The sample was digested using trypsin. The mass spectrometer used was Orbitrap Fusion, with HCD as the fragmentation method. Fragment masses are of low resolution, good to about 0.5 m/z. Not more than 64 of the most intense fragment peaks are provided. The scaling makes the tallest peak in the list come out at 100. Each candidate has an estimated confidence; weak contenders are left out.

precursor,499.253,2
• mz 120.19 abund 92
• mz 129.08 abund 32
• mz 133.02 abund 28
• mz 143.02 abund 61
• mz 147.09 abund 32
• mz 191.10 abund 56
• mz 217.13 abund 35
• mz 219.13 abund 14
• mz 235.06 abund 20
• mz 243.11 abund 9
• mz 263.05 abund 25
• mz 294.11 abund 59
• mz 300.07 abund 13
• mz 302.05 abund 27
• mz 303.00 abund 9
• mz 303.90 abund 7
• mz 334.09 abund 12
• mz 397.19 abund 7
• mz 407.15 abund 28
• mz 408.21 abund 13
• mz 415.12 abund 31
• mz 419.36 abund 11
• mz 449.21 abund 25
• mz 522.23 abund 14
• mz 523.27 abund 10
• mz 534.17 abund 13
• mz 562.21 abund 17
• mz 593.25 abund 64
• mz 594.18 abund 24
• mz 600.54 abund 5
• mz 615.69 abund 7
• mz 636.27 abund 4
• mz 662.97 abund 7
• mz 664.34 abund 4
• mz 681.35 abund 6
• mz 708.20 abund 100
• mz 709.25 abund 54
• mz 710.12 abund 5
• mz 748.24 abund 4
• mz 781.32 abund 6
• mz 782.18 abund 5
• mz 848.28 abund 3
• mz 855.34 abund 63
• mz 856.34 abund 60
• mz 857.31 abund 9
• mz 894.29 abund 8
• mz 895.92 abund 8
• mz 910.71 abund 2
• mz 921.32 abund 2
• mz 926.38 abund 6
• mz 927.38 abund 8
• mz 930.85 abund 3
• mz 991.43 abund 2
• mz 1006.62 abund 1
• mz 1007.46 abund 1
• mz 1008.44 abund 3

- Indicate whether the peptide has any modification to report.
  No, nothing to report.

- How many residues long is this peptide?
  Residue count: 9.

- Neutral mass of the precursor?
  996.491 Da, from (m/z − 1.00728) × 2.

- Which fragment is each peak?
  147.09 [y1 +K], 294.11 [y2 +F], 407.15 [y3 +L], 522.23 [y4 +D], 593.25 [y5 +A], 708.20 [y6 +D], 855.34 [y7 +F], 926.38 [y8 +A], 143.02 [b2 +AA], 129.08 [y1-H2O], 419.36 [y7-H2O 2+], 120.19 [imm. F], 594.18 [y5 isotope], 709.25 [y6 isotope]

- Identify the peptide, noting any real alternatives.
  AAFDADLFK (secure)